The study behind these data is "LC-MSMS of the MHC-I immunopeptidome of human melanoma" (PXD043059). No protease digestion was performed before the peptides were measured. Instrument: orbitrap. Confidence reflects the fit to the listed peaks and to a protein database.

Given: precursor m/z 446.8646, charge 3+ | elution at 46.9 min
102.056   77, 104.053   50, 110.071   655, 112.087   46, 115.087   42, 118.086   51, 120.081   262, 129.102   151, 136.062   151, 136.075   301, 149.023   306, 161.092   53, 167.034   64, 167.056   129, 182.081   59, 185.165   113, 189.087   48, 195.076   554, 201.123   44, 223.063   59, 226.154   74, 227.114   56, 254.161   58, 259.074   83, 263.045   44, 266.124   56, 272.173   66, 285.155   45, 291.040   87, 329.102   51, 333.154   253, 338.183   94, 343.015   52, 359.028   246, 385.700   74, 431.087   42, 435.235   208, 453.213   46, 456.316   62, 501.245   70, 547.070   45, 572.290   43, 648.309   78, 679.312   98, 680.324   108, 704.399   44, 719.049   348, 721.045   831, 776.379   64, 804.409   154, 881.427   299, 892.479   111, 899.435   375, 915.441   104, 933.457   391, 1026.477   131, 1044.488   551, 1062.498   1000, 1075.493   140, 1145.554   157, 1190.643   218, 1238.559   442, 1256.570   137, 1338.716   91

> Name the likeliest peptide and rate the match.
{"EM[Oxidation]EERFYRY": "99%"}

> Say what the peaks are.
y1 +Y: 182.08
y2 +R: 338.18
y3 +Y: 501.25
y4 +F: 648.31
y5 +R: 804.41
y6 +E: 933.46
y7 +E: 1062.50
y6-18: 915.44
y7-18: 1044.49
b2-18: 259.07
a1: 102.06
imm M: 104.05
imm R-17: 112.09
imm F: 120.08
imm Y: 136.08

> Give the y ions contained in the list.
y1, y2, y3, y4, y5, y6 and y7.

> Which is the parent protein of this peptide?
Chromodomain-helicase-DNA-binding protein 4 (CHD4, Q14839), residues 607 to 615.

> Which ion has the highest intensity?
That peak, m/z 1062.498, is y7: the last 7 residues (EERFYRY), charge 1+.

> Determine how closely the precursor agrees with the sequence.
Theory gives m/z 446.8643; the error is then +0.7 ppm.